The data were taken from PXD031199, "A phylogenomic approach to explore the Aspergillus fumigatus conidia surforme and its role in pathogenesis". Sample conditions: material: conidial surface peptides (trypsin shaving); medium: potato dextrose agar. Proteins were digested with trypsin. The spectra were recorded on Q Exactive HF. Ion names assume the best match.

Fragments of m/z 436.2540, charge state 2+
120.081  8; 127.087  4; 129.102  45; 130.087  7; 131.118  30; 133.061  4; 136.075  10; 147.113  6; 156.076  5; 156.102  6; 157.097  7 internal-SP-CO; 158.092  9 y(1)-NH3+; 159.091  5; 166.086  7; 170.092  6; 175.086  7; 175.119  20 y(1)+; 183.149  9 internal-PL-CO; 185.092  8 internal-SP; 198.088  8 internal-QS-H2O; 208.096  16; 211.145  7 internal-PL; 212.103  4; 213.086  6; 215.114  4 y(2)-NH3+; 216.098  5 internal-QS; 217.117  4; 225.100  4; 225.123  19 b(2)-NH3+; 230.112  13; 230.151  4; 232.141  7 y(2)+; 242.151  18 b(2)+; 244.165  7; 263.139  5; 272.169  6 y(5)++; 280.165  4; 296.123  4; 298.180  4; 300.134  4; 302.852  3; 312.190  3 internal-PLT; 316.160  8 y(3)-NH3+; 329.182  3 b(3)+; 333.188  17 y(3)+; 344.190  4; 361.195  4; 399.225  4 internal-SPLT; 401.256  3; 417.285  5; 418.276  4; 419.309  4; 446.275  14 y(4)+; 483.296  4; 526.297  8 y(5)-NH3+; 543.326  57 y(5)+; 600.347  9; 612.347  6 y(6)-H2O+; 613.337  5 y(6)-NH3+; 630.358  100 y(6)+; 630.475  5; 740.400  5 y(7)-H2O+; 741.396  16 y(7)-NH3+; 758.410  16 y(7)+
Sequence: IQSPLTGR [firm]
Mods: none
Monoisotopic mass: 870.4923 Da
Error: +1.3 ppm
Precursor neutral mass: 870.493 Da
Order taken from the database: none